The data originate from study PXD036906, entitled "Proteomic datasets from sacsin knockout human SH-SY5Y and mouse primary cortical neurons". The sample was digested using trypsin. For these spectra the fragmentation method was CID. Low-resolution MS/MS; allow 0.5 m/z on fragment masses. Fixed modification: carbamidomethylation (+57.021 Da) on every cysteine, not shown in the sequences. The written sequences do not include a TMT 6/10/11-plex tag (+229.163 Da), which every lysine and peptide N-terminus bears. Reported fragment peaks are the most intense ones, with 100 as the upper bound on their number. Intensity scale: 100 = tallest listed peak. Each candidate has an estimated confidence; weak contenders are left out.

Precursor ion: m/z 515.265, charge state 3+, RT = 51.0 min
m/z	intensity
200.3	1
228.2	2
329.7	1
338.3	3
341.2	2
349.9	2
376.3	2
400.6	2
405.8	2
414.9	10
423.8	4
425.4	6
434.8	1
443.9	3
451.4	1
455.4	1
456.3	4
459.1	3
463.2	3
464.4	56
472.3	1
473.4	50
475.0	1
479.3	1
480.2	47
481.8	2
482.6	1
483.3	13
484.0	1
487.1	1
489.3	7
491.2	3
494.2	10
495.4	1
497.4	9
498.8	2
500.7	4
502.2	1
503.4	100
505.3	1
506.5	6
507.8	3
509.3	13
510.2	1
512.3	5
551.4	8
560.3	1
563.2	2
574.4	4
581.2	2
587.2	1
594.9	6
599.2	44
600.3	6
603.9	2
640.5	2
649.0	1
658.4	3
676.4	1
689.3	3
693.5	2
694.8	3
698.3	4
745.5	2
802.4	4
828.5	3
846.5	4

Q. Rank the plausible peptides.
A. EEVASTVSSSYR
Confidence: 0.99

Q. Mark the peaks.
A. 338.3: y2 | 425.4: y3 | 512.3: y4 | 599.2: y5 | 698.3: y6 | 443.9: y8++ | 658.4: b4 | 745.5: b5 | 846.5: b6 | 423.8: b6++ | 473.4: b7++ | 603.9: b10++ | 494.2: y4-H2O | 828.5: b6-H2O | 414.9: b6-H2O++ | 464.4: b7-H2O++ | 509.3: parent-H2O+++ | 600.3: y5 M+1

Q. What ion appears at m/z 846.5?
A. The identity of the m/z 846.5 peak is b6: the first 6 residues (EEVAST), charge 1+.

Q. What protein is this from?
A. Microtubule-associated protein 6 (Map6, Q7TSJ2), residues 420 to 431.